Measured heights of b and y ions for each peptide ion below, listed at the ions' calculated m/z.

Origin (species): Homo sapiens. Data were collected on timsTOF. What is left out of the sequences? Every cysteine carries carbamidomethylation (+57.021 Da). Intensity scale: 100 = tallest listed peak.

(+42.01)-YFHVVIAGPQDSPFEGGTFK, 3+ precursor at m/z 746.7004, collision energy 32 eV
294.18 26 y2
353.15 48 b2
441.72 100 y8++
485.24 51 y9++
490.21 31 b3
509.27 69 y5
542.75 86 y10++
577.80 62 b10++
589.28 66 b4
635.32 75 b11++
638.31 33 y6
655.31 56 y12++
678.83 30 b12++
683.82 35 y13++
688.35 69 b5
785.38 38 y7
801.43 44 b6
872.47 90 b7
882.44 52 y8
929.49 33 b8
969.47 56 y9
1084.49 85 y10
1154.60 24 b10
1212.55 27 y11

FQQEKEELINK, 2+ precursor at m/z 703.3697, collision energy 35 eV
261.16 100 y2
374.24 73 y3
404.19 31 b3
487.32 62 y4
533.24 43 b4
616.37 65 y5
661.33 46 b5
745.41 83 y6
790.37 58 b6
873.50 40 y7
919.42 52 b7
1002.55 24 y8
1032.50 44 b8
1130.61 49 y9
1145.58 28 b9
1259.63 47 b10

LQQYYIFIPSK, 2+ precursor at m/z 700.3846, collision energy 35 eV
234.14 21 y2
242.15 33 b2
331.20 14 y3
370.21 100 b3
444.28 29 y4
533.27 33 b4
591.35 28 y5
696.34 15 b5
704.43 15 y6
809.42 45 b6
867.50 21 y7
956.49 15 b7
1030.56 40 y8
1069.57 8 b8
1158.62 18 y9
1253.66 11 b10

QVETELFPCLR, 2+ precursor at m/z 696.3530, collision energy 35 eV
228.13 5 b2
288.20 4 y2
357.18 10 b3
448.23 3 y3
458.22 9 b4
545.29 100 y4
587.27 8 b5
692.35 53 y5
700.35 3 b6
805.44 49 y6
847.42 9 b7
934.48 6 y7
944.47 4 b8
1035.53 24 y8
1164.57 12 y9
1263.64 5 y10

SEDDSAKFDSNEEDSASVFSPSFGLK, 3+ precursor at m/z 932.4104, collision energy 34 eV
332.11 16 b3
447.14 19 b4
464.29 49 y4
551.32 21 y5
605.20 53 b6
648.37 57 y6
663.26 37 b12++
735.40 27 y7
735.86 24 y14++
785.29 33 b14++
828.81 29 b15++
864.33 100 b16++
880.37 17 b8
882.47 58 y8
907.85 37 b17++
957.38 67 b18++
958.43 15 y18++
981.54 39 y9
1030.91 22 b19++
1068.57 33 y10
1074.43 51 b20++
1082.43 35 b10
1096.01 27 y20++
1139.61 28 y11
1226.64 33 y12
1240.01 49 b23++
1290.07 22 y24++
1325.06 14 b25++
1325.51 20 b12

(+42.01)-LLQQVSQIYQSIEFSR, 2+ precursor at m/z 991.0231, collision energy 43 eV
262.15 54 y2
525.30 49 b4
538.26 74 y4
624.37 100 b5
711.40 63 b6
738.38 68 y6
866.44 35 y7
952.55 54 b8
1029.50 51 y8
1142.58 52 y9
1243.67 57 b10
1357.67 82 y11
1456.74 45 y12
1584.80 37 y13

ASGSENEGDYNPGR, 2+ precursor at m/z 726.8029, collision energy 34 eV
329.19 100 y3
432.17 54 b5
443.24 73 y4
546.22 71 b6
606.30 68 y5
675.26 27 b7
721.33 86 y6
732.28 49 b8
778.35 86 y7
847.31 26 b9
907.39 42 y8
1010.37 67 b10
1021.43 58 y9
1124.41 29 b11
1150.48 27 y10
1237.51 24 y11
1294.53 48 y12

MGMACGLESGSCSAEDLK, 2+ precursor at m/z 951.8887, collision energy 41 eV
391.15 68 b4
551.18 53 b5
608.20 28 b6
662.34 61 y6
721.28 28 b7
822.37 50 y7
850.33 25 b8
909.40 47 y8
937.36 46 b9
966.42 60 y9
1053.45 100 y10
1081.41 23 b11
1182.49 34 y11
1241.44 79 b12
1295.58 44 y12
1328.47 36 b13
1352.60 100 y13
1512.63 33 y14
1643.58 42 b16

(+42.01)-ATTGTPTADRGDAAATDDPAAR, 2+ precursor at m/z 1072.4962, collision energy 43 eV
414.25 44 y4
529.27 60 y5
958.46 63 y10
1071.51 81 b11
1073.49 100 y11
1186.53 56 b12

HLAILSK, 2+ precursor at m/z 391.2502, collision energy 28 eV
234.14 16 y2
251.15 33 b2
322.19 100 b3
347.23 25 y3
435.27 88 b4
460.31 19 y4
531.35 13 y5
548.36 19 b5
635.39 15 b6
644.43 74 y6

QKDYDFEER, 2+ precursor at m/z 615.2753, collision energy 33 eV
304.16 17 y2
433.20 25 y3
535.25 18 b4
580.27 100 y4
695.30 76 y5
858.36 68 y6
973.39 45 y7
1055.43 17 b8